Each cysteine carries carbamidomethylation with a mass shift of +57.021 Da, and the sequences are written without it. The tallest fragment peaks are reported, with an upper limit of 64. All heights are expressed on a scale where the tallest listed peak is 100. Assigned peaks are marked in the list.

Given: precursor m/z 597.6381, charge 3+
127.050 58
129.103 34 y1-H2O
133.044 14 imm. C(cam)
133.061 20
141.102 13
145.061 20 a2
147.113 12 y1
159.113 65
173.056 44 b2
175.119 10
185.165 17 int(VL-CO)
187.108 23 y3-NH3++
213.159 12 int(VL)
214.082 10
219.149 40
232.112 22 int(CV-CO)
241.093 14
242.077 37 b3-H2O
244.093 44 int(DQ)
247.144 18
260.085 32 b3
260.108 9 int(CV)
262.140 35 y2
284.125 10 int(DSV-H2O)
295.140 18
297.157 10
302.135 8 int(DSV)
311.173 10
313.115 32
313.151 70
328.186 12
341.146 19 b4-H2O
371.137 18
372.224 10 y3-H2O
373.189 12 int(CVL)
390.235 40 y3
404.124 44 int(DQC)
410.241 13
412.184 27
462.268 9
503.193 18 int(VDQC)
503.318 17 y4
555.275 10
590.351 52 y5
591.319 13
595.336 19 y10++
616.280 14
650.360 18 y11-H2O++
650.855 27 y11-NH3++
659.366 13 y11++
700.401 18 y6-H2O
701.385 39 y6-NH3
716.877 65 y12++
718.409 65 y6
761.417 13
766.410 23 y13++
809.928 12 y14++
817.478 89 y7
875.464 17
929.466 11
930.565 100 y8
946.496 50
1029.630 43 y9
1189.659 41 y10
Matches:
#1 GDSVDQCVLVQSIKDK (almost certain)
Measured neutral mass: 1789.892 Da
Stretches of unproven order: G1-D2

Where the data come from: The sample was sourced from Sus scrofa domesticus. The sample: material: decellularized heart extracellular matrix hydrogel. Digestion was done with trypsin. Instrument used: Q Exactive HF. Fragmentation used: HCD.